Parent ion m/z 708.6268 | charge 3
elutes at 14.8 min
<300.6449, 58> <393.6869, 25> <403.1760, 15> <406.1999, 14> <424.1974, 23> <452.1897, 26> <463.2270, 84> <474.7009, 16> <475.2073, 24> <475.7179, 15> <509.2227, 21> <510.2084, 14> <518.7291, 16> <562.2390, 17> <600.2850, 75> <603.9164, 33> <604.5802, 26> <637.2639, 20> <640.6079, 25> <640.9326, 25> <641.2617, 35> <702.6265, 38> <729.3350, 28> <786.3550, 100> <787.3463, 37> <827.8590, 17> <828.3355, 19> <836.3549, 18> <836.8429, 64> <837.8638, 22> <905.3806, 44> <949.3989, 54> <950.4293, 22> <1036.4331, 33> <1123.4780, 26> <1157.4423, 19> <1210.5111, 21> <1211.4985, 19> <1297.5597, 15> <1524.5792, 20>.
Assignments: [(406.1999, "y(4)"), (463.2270, "y(5) +G"), (600.2850, "y(6) +H"), (300.6449, "y(6)^2+"), (729.3350, "y(7) +Q[Deamidated]"), (786.3550, "y(8) +G"), (949.3989, "y(9) +Y"), (475.2073, "y(9)^2+"), (1036.4331, "y(10) +S"), (518.7291, "y(10)^2+"), (1123.4780, "y(11) +S"), (562.2390, "y(11)^2+"), (1210.5111, "y(12) +S"), (1297.5597, "y(13) +S"), (836.8429, "y(18)^2+"), (905.3806, "y(19)^2+ +H"), (603.9164, "y(19)^3+"), (452.1897, "b(4)"), (1524.5792, "b(16)"), (510.2084, "y(10)-17^2+"), (828.3355, "y(18)-17^2+"), (1157.4423, "b(13)-18"), (424.1974, "a(4)"), (702.6265, "precursor-18^3+")]
Best match: GEQHGSSSGSSSSYGQ[Deamidated]HGSGSR
Confidence: secure, 99%
Molecular formula: C81H122N30O38
Calculated mass: 2122.8536 Da
Precursor mass error: +2.3 ppm
Backbone bonds with an ion: 12 of 21
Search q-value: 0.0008
Taxon: Homo sapiens
Neutral mass: 2122.859 Da

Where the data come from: Sample from Homo sapiens. Sample details: strain: Caco2; material: cell lysate immunoprecipitate. Proteins were digested with trypsin. Note that the data were acquired on Q Exactive HF with HCD fragmentation.